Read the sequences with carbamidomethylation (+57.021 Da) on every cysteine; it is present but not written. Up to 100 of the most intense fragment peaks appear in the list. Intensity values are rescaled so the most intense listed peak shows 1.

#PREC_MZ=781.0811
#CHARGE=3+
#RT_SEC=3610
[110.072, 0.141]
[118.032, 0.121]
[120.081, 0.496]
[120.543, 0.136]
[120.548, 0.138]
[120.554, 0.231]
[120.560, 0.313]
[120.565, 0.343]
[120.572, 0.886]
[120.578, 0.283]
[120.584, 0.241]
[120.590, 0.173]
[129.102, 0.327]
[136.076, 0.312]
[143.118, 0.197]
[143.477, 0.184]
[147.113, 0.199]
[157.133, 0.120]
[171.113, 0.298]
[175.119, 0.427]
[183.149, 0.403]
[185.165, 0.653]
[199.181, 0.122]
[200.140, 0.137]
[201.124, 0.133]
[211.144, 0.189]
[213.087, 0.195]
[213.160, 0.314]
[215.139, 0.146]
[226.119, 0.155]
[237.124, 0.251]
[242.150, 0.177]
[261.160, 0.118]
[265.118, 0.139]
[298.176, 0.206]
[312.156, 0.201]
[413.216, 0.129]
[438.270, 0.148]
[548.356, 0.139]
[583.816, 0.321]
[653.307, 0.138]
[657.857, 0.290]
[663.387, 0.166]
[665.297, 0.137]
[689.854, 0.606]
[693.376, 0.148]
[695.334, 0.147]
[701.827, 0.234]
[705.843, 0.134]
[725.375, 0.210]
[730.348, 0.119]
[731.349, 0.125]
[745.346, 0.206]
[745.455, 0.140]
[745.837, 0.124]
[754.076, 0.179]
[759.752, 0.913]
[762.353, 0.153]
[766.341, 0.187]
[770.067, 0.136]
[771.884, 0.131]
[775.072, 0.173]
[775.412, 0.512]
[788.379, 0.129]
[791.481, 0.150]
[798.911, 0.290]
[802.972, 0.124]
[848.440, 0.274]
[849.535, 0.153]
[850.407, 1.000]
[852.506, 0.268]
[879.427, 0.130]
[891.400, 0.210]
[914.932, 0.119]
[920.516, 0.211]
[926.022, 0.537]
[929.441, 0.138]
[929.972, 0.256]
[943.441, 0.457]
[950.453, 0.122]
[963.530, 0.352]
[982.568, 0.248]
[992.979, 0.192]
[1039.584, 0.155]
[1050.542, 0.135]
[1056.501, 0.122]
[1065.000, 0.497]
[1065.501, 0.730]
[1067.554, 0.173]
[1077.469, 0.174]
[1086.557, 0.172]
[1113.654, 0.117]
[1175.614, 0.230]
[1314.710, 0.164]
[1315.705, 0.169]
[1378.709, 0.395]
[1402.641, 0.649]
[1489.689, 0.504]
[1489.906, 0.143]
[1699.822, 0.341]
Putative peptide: [+42.0106]-KAIQYVFAPDVM[+15.9949]EKDFLLR (prob. 45%) / K[+42.0106]AIQYVFAPDVM[+15.9949]EKDFLLR (prob. 15%)
These differ only in where the modification sits.
Measured neutral mass: 2340.221 Da
What each peak is (top candidate):
| m/z | ion |
|---|---|
| 120.081 | immonium F |
| 136.076 | immonium Y |
| 143.118 | a1 |
| 171.113 | b1 |
| 175.119 | y1 |
| 242.150 | b2 |
| 312.156 | int PDV |
| 548.356 | y4 |
| 583.816 | y9(2+) |
| 657.857 | y11-CH4SO(2+) |
| 663.387 | y5 |
| 689.854 | y11(2+) |
| 693.376 | y12-CH4SO(2+) |
| 725.375 | y12(2+) |
| 759.752 | precursor-CH4SO(3+) |
| 775.072 | precursor-H2O(3+) |
| 775.412 | precursor-NH3(3+) |
| 791.481 | y6 |
| 798.911 | y13(2+) |
| 848.440 | y14(2+) |
| 920.516 | y7 |
| 929.972 | y15(2+) |
| 963.530 | b8 |
| 1050.542 | y17(2+) |
| 1067.554 | y8 |
| 1175.614 | b10 |
| 1314.710 | y11-CH4SO |
| 1315.705 | y11-CH4SO+i |
| 1378.709 | y11 |

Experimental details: Source organism: Caenorhabditis elegans. The sample: treatment: BS3 cross-linking; dose: 0.5 mM BS3; extract: in-gel trypsin digest of cross-linked bands. Proteolysis was carried out with trypsin. Measured on Orbitrap Ascend.